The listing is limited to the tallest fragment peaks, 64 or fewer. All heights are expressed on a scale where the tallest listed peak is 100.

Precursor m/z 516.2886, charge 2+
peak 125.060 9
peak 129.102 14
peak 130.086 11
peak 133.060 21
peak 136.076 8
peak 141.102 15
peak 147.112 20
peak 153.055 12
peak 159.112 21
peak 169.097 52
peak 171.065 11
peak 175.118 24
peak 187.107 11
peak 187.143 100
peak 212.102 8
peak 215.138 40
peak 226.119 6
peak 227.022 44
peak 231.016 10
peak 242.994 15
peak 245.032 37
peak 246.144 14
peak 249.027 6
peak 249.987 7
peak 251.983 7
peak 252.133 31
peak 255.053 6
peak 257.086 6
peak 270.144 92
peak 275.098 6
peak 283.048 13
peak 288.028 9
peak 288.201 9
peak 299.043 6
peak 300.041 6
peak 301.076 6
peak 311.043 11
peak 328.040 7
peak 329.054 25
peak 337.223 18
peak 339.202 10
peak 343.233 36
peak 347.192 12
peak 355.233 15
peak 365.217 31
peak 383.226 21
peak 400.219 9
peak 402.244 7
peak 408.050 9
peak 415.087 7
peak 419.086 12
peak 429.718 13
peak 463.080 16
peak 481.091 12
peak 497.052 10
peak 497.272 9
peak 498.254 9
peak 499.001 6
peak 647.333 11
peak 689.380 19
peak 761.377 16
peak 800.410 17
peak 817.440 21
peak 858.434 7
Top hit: TIQSSATPVK
Confidence in the match: moderate
Peak assignments:
mz,ion
187.143,a(2)
270.144,ATP internal
215.138,b(2)
343.233,y(3)
252.133,ATP-H2O internal
817.440,y(8)
147.112,y(1)
689.380,y(7)
800.410,y(8)-NH3
129.102,y(1)-H2O
130.086,y(1)-NH3
400.219,y(8)-H2O^2+

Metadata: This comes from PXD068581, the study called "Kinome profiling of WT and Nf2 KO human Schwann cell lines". Material from Homo sapiens was analysed. Recorded for this sample: strain: hTERT ipn02.3 2lambda Schwann cell line; material: cultured Schwann cells; genotype: NF2 knockout; clone: NF2 knockout clone 3; medium: DMEM with 10% fetal bovine serum; extract: multiplexed kinase inhibitor bead (MIB) enrichment. The protease used was trypsin. Spectra were recorded on Q Exactive HF using HCD fragmentation.